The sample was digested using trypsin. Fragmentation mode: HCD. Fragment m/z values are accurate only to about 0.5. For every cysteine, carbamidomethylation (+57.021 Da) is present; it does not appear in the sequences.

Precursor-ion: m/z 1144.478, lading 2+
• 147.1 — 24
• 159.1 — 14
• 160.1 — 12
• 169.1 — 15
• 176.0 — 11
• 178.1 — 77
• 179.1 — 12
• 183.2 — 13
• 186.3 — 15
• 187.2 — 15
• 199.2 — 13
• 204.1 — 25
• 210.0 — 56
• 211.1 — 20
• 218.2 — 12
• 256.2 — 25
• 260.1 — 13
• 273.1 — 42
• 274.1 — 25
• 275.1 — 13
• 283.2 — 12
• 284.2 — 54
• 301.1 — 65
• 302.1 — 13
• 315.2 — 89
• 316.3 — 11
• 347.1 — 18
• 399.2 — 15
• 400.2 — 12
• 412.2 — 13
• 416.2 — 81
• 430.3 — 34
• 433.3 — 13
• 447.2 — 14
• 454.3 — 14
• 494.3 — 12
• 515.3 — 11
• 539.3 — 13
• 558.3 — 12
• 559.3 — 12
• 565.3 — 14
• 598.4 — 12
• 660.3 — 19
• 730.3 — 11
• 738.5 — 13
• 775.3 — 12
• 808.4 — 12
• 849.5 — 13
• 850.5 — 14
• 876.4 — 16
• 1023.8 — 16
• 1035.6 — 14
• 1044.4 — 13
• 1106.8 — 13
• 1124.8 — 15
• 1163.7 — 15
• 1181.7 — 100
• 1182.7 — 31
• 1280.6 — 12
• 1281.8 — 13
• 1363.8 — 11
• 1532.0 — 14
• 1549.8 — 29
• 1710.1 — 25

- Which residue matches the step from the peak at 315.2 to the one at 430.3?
  Spacing 115.1 -> aspartate (D), residue mass 115.0.

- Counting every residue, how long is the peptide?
  The peptide has 20 residues.

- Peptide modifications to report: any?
  Yep: oxidation on M8.

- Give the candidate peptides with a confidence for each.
  NWDVCADM(ox)VGTFTDTEDPAK 0.99

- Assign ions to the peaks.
  147.1: y1 | 159.1: immonium W | 218.2: y2 | 273.1: a2 | 283.2: b2-H2O | 284.2: b2-NH3 | 301.1: b2 | 315.2: y3 | 399.2: b3-NH3 | 412.2: y4-H2O | 416.2: b3 | 430.3: y4 | 515.3: b4 | 559.3: y5 | 660.3: y6 | 775.3: y7 | 876.4: y8 | 1163.7: y11-H2O | 1181.7: y11 | 1182.7: y11 iso1 | 1280.6: y12